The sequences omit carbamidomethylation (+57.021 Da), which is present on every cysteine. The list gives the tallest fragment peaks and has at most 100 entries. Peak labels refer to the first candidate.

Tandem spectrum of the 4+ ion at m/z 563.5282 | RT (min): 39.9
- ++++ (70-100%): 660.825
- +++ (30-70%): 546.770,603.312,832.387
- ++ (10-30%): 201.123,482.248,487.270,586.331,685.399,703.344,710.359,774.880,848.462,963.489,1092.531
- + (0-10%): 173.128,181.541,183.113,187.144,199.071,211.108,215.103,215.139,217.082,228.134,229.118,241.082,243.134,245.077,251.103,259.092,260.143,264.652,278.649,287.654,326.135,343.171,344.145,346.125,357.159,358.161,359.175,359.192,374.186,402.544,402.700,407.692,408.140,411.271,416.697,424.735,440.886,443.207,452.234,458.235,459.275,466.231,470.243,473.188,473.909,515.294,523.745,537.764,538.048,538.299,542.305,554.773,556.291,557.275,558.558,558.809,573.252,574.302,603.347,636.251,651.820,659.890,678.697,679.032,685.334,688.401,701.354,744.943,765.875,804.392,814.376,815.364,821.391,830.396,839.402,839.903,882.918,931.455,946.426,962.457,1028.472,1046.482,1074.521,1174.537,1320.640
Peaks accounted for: y3 +PDK (359.192), y4 +R (515.294), y5 +A (586.331), y6 +V (685.399), y7 +Y (848.462), y7(2+) (424.735), y8 +D (963.489), y8(2+) (482.248), y9 +E (1092.531), y9(2+) (546.770), y10(2+) +L (603.312), y10(3+) (402.544), y11 +D (1320.640), y11(2+) (660.825), y11(3+) (440.886), y12(2+) +V (710.359), y12(3+) (473.909), y13(2+) +E (774.880), y14(2+) +E (839.402), y15(2+) +S (882.918), b2 +KM (260.143), b3 +N (374.186), b4 +L (487.270), b5 +S (574.302), b5(2+) (287.654), b6 +E (703.344), b7 +E (832.387), b7(2+) (416.697), b8 +V (931.455), b8(2+) (466.231), b9 +D (1046.482), b9(2+) (523.745), y9-H2O (1074.521), y9-H2O(2+) (537.764), y11-H2O(2+) (651.820), y12-H2O(2+) (701.354), y13-H2O(2+) (765.875), y14-H2O(2+) (830.396), b3-NH3 (357.159), b4-NH3 (470.243), b5-H2O (556.291), b5-NH3 (557.275), b5-H2O(2+) (278.649), b6-H2O (685.334), b6-H2O(2+) (343.171), b7-H2O (814.376), b7-NH3 (815.364), b7-H2O(2+) (407.692), b9-H2O (1028.472), a4 (459.275), a7 (804.392), int LS-CO (173.128), int LS-H2O (183.113), int SE-H2O (199.071), int LS (201.123), int EV-H2O (211.108), int VD (215.103), int LE-CO (215.139), int SE (217.082), int NL (228.134), int EV (229.118), int EE-H2O (241.082), int LE (243.134), int ED (245.077), int EE (259.092), int EVD-H2O (326.135), int EVD (344.145), int SEE (346.125), int EEV (358.161), int MNL (359.175), int EDY (408.140), int EEVD (473.188), y14(2+) 13C (839.903)
Possible sequences:
#1 KMNLSEEVDLEDYVARPDK, 99%
Molecular formula: C96H155N25O35S
Calculated mass: 2250.0838 Da
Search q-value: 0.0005
From protein: 26S proteasome regulatory subunit 6B (PSMC4, P43686)
Residues: 351-369
Measured neutral mass: 2250.084 Da
Cleavage: one end was not made by the enzyme
Order taken from the database: K1-M2, P17-K19

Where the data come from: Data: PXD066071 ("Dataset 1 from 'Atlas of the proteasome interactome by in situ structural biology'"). Species sampled: Homo sapiens. Proteolytic enzyme: trypsin. What were the spectra measured on? Orbitrap Eclipse.